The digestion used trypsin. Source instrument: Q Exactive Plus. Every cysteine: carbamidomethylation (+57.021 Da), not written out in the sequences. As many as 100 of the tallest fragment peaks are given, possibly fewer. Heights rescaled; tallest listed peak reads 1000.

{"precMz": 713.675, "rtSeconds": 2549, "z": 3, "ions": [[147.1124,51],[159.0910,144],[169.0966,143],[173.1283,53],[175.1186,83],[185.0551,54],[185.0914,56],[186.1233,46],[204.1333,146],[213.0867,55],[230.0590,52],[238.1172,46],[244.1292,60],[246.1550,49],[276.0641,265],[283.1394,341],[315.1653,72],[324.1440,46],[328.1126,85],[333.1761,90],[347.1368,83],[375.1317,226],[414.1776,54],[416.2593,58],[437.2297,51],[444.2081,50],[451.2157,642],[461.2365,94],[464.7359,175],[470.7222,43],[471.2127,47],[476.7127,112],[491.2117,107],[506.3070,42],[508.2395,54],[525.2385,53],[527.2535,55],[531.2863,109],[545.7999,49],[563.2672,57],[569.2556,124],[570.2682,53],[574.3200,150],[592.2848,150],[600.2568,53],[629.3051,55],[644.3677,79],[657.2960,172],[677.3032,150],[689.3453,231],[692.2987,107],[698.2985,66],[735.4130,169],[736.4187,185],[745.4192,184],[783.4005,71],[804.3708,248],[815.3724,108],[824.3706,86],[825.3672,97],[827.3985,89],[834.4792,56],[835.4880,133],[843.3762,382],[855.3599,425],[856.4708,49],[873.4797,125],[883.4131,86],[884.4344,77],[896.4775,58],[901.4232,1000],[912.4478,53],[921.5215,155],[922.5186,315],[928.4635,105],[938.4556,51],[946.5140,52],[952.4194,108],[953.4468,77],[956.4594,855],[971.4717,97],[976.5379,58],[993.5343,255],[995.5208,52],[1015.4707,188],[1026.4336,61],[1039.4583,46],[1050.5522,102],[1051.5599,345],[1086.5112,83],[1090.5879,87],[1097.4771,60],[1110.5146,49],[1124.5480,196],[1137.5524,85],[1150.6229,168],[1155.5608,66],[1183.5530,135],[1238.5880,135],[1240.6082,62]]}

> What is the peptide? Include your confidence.
  SGVEFHWLPANPDDLQEGK	99%

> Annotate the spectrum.
ion	m/z
y1 +K	147.11
y2 +G	204.13
y3 +E	333.18
y4 +Q	461.24
y5 +L	574.32
y6 +D	689.35
y7 +D	804.37
y8 +P	901.42
y8(2+)	451.22
y9 +N	1015.47
y9(2+)	508.24
y10 +A	1086.51
y11 +P	1183.55
y11(2+)	592.28
b3 +SGV	244.13
b6 +EFH	657.30
b7 +W	843.38
b8 +L	956.46
b9(2+) +P	527.25
b10 +A	1124.55
b11 +N	1238.59
y2-H2O	186.12
y3-H2O	315.17
y4-NH3	444.21
y8-H2O	883.41
b7-H2O	825.37
b8-H2O	938.46
a6	629.31
a8	928.46
int(PA)	169.10
int(PD-CO)	185.09
int(PD)	213.09
int(PAN)	283.14
int(HW)	324.14
int(PDD)	328.11
int(EFH)	414.18
int(HWL)	437.23
int(FHW)	471.21
int(PDDLQ)	569.26
int(EFHW)	600.26
int(PDDLQE)	698.30
immonium W	159.09